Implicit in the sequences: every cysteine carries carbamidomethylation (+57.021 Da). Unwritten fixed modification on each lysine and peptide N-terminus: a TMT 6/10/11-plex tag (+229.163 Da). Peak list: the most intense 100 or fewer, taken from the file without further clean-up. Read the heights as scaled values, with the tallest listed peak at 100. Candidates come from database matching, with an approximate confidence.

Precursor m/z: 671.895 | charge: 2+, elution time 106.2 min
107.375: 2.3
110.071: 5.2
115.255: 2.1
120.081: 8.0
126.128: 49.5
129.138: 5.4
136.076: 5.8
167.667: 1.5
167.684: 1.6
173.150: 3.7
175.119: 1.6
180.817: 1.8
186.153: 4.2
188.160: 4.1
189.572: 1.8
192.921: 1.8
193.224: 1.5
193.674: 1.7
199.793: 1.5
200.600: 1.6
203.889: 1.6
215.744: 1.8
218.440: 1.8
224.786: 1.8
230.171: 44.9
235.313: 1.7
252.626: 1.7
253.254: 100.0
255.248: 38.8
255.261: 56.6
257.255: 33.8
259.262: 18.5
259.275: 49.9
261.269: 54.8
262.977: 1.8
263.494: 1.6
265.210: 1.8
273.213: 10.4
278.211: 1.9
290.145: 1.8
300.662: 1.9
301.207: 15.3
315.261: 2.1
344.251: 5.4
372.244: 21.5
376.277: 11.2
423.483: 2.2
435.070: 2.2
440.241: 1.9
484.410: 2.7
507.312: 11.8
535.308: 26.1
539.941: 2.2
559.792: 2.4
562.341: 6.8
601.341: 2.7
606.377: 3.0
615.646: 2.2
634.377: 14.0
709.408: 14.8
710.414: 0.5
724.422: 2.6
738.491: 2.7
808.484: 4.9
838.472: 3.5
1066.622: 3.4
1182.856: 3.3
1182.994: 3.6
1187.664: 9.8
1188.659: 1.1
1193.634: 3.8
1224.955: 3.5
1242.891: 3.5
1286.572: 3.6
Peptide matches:
- AAYVFGEK	0.99
Molecular formula: C58[13C]8H101N11[15N]2O16 | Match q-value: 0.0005 | Source protein: Maltase-glucoamylase (MGAL_10B046927, A0A8B6EQ07) | Species: Mytilus galloprovincialis
Assigned peaks:
reporter ion: 126.128
whole tag: 230.171
b3: 535.308
b2: 372.244
b1: 301.207
y4: 709.408
b4: 634.377
a3: 507.312
y1: 376.277
a1: 273.213
F immonium: 120.081
y3: 562.341
Y immonium: 136.076
reporter ion: 129.138
a2: 344.251
y5: 808.484
b6: 838.472
y4 M+1: 710.414

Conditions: The sample derives from Mytilus galloprovincialis. Sample details: run type: fraction series; material: hemocytes; tmt mix: 5 control and 5 Vibrio splendidus infected pools; fraction: high pH fraction 6. The protease used was trypsin. The spectra were recorded on LTQ Orbitrap Elite.